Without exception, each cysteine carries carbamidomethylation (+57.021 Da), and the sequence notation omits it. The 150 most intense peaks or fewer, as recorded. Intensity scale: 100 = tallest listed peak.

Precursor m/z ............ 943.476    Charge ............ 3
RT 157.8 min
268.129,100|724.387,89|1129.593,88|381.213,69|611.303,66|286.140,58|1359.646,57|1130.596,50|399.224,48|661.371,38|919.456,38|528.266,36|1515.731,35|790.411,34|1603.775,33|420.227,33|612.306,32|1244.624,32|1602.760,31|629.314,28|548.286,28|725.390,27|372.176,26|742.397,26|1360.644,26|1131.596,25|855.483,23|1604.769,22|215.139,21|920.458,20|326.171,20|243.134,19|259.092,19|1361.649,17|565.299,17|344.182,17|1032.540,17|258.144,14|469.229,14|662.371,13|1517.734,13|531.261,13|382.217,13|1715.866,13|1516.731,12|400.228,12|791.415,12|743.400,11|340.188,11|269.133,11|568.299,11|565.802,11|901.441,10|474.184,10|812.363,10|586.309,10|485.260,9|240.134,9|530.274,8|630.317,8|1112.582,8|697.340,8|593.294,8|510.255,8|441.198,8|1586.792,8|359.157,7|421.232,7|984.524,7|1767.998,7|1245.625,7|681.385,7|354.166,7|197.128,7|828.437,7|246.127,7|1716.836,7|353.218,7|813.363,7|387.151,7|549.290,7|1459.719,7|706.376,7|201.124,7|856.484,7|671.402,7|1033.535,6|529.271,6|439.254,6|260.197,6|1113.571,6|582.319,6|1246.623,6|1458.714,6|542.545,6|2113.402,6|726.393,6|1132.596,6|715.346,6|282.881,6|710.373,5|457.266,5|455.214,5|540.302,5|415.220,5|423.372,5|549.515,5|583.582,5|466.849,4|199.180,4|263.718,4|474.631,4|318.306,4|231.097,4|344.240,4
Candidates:
* [Acetyl]-AATIETLLEEISGVDDPIEELQCLK (confidence 99%)
Modified residues: acetylation on the N-terminus | Formula: C122H202N28O46S | Theoretical neutral mass: 2827.4049 Da | Bond coverage: 21 of 24 | Protein: 26S proteasome non-ATPase regulatory subunit 5 (PSMD5, A0A671W8D0) | Location: 8-32 | Residues the ladder does not order: A1-T3, L24-K25
Fragment annotation: 197.128 -> internal-TI-18 | 201.124 -> internal-IS | 215.139 -> internal-TI | 231.097 -> internal-ET | 243.134 -> internal-IE | 258.144 -> a_3 | 259.092 -> internal-EE | 260.197 -> y_2 | 268.129 -> b_3-18 | 269.133 -> b_3-18 iso1 | 286.140 -> b_3 | 326.171 -> internal-DPI | 340.188 -> internal-PIE | 344.182 -> internal-TIE | 354.166 -> internal-LEE-18 | 359.157 -> internal-SGVD | 372.176 -> internal-LEE | 381.213 -> b_4-18 | 382.217 -> b_4-18 iso1 | 387.151 -> internal-GVDD | 399.224 -> b_4 | 400.228 -> b_4 iso1 | 415.220 -> internal-ATIE | 420.227 -> y_3 | 421.232 -> y_3 iso1 | 441.198 -> internal-DDPI | 455.214 -> internal-DPIE | 457.266 -> internal-IETL | 469.229 -> internal-PIEE | 485.260 -> internal-LLEE | 510.255 -> b_5-18 | 528.266 -> b_5 | 529.271 -> b_5 iso1 | 530.274 -> y_4-18 | 531.261 -> y_4-17 | 548.286 -> y_4 | 549.290 -> y_4 iso1 | 565.299 -> y_9^2 | 565.802 -> y_9^2 iso1 | 611.303 -> b_6-18 | 612.306 -> b_6-18 iso1 | 629.314 -> b_6 | 630.317 -> b_6 iso1 | 661.371 -> y_5 | 662.371 -> y_5 iso1 | 710.373 -> internal-PIEELQ | 724.387 -> b_7-18 | 725.390 -> b_7-18 iso1 | 726.393 -> b_7-18 iso2 | 742.397 -> b_7 | 743.400 -> b_7 iso1 | 790.411 -> y_6 | 791.415 -> y_6 iso1 | 855.483 -> b_8 | 856.484 -> b_8 iso1 | 901.441 -> y_7-18 | 919.456 -> y_7 | 920.458 -> y_7 iso1 | 984.524 -> b_9 | 1032.540 -> y_8 | 1033.535 -> y_8 iso1 | 1113.571 -> b_10 | 1129.593 -> y_9 | 1130.596 -> y_9 iso1 | 1131.596 -> y_9 iso2 | 1132.596 -> y_9 iso3 | 1244.624 -> y_10 | 1245.625 -> y_10 iso1 | 1246.623 -> y_10 iso2 | 1359.646 -> y_11 | 1360.644 -> y_11 iso1 | 1361.649 -> y_11 iso2 | 1458.714 -> y_12 | 1459.719 -> y_12 iso1 | 1515.731 -> y_13 | 1516.731 -> y_13 iso1 | 1517.734 -> y_13 iso2 | 1602.760 -> y_14 | 1603.775 -> y_14 iso1 | 1604.769 -> y_14 iso2 | 1715.866 -> y_15

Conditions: Sample species: Sparus aurata. The sample: material: skin mucus; treatment: hypoxia. Digestion protease: trypsin. The instrument used was Q Exactive.